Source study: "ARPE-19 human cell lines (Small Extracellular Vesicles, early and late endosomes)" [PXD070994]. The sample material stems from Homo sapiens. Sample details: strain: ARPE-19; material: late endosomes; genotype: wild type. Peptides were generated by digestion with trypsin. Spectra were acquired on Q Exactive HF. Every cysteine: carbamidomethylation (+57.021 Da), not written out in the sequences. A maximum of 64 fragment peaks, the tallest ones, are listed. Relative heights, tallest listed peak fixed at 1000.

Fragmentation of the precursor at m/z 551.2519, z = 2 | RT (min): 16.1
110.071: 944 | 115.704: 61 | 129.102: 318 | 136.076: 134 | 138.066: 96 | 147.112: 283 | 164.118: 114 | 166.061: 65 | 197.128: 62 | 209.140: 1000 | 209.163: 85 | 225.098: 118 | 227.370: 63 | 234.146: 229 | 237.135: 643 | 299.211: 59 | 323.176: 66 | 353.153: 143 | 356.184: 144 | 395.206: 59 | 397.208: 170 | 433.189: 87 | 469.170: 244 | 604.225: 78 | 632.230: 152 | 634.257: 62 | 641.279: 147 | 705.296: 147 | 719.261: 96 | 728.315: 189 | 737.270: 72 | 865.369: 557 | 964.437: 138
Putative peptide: HVHSEDYSK
Conf.: confident
Calculated mass: 1100.4887 Da | Error: +0.5 ppm | Matched intensity: 83% | Species: Homo sapiens | Precursor neutral mass: 1100.489 Da
Assignments: 147.112 = y1; 234.146 = y2; 397.208 = y3; 641.279 = y5; 728.315 = y6; 865.369 = y7; 433.189 = y7^2; 964.437 = y8; 237.135 = b2; 705.296 = b6; 353.153 = b6^2; 129.102 = y1-H2O; 356.184 = b3-H2O; 209.140 = a2; 225.098 = internal HS; 469.170 = internal HSED; 110.071 = imm H; 136.076 = imm Y